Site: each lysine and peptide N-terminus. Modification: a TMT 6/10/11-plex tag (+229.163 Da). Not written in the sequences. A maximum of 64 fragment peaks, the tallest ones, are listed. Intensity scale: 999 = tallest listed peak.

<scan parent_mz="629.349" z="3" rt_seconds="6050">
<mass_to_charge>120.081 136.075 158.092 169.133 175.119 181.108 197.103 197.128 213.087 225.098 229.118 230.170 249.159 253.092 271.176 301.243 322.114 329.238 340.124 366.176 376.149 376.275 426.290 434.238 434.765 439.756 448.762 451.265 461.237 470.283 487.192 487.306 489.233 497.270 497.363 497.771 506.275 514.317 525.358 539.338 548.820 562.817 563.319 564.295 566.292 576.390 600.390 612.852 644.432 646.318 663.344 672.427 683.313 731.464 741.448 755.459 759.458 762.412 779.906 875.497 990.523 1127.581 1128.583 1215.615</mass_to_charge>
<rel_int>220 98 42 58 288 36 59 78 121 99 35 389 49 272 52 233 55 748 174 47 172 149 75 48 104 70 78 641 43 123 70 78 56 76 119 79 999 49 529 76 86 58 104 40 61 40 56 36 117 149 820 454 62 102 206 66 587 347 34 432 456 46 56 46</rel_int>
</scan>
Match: VPVFSHDIVPDYLR
Estimated confidence: high
Close rivals: n/a
Modified residues: only the fixed ones
Bonds covered: 12 of 13
Protein match: Mediator of RNA polymerase II transcription subunit 8 (MED8, A1ZBT5)
Residues: 97-110
Species: Drosophila melanogaster
Order not shown by the fragments: Y12-L13
Interpreted peaks:
- b_7++, 506.275
- y_5+, 663.344
- b_1+, 329.238
- y_3+, 451.265
- b_5+, 759.458
- b_3+, 525.358
- y_8+, 990.523
- b_4+, 672.427
- y_7+, 875.497
- intact tag, 230.170
- y_6+, 762.412
- y_1+, 175.119
- internal HD, 253.092
- a_1+, 301.243
- imm F, 120.081
- b_5-H2O+, 741.448
- internal SHD, 340.124
- internal PDY, 376.149
- y_5-NH3+, 646.318
- internal PD, 213.087
- a_3+, 497.363
- a_4+, 644.432
- a_5+, 731.464
- internal SH, 225.098
- imm Y, 136.075
- b_7-H2O++ isotope, 497.771
- internal PV, 197.128
- b_6++, 448.762
- b_7-H2O++, 497.270
- b_2+, 426.290
- b_6-H2O++, 439.756
- internal FSHD, 487.192
- internal PVFSHD, 683.313
- y_4+, 566.292
- internal SH-CO, 197.103
- internal PV-CO, 169.133
- b_8++, 562.817
- internal PDYL, 489.233
- y_9+ isotope, 1128.583
- internal SHD-H2O, 322.114
- y_2-NH3+, 271.176
- y_3-NH3+, 434.238
- internal HDI, 366.176
- y_9+, 1127.581
- y_1-NH3+, 158.092
- y_9++, 564.295
- internal DI, 229.118

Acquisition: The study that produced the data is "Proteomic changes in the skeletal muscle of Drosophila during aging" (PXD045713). Sample species: Drosophila melanogaster. Experimental condition: run type: fraction series; strain: w1118; material: thorax (skeletal muscle), male; mixed conditions: age 1 week and 8 weeks; fraction: 3. Digestion was done with trypsin. How were the spectra acquired? On Orbitrap Fusion, using HCD.